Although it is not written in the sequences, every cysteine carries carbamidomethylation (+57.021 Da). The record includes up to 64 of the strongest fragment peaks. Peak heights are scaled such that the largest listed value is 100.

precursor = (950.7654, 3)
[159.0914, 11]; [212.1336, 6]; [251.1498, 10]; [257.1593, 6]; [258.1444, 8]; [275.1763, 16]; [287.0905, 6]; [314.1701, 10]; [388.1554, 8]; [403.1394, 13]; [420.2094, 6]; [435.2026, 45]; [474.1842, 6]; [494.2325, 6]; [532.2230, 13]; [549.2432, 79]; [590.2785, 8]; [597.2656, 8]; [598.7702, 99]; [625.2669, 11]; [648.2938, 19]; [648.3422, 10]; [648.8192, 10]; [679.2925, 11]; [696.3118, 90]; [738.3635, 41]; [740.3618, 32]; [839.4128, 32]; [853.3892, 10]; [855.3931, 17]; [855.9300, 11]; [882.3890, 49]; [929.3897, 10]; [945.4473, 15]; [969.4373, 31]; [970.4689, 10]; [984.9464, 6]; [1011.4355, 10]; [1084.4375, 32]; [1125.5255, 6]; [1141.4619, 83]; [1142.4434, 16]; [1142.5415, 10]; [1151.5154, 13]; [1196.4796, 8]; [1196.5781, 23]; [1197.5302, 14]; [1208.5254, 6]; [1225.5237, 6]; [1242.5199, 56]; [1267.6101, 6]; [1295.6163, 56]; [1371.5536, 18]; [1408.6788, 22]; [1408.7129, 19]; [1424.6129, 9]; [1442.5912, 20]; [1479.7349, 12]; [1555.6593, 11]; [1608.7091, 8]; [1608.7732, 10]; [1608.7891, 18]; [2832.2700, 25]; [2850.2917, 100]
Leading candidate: HIQDMLTGDNAVLAETGDSWFNCQK
Posterior probability: 99%
Formula: C121H184N34O42S2; Monoisotopic mass: 2849.2749 Da; Intensity explained: 72%; Bond coverage: 18 of 24; Observed mass: 2849.274 Da; Order taken from the database: H1-I2, Q3-D4, G8-A11, Q24-K25
Marked peaks: 159.0914 [W immonium], 251.1498 [b2], 257.1593 [y2-18], 258.1444 [y2-17], 275.1763 [y2], 314.1701 [LAE internal], 403.1394 [NCQ internal], 420.2094 [b7^2], 435.2026 [y3], 494.2325 [b4], 532.2230 [y4-17], 549.2432 [y4], 598.7702 [b11^2], 625.2669 [b5], 648.2938 [b12^2], 679.2925 [y5-17], 696.3118 [y5], 738.3635 [b6], 740.3618 [b14^2], 839.4128 [b7], 882.3890 [y6], 969.4373 [y7], 984.9464 [b19^2], 1084.4375 [y8], 1141.4619 [y9], 1142.5415 [b21-18^2], 1151.5154 [b21^2], 1208.5254 [b22^2], 1242.5199 [y10], 1267.6101 [a12], 1295.6163 [b12], 1371.5536 [y11], 1408.6788 [b13], 1424.6129 [y12-18], 1442.5912 [y12], 1479.7349 [b14], 1555.6593 [y13], 1608.7732 [b15]

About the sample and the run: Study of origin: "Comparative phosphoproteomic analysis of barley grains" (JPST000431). Sample details: organism: Hordeum vulgare; material: seed embryo; extract: phosphopeptide enrichment (HAMMOC). The proteins had been digested by trypsin. The instrument was TripleTOF 5600.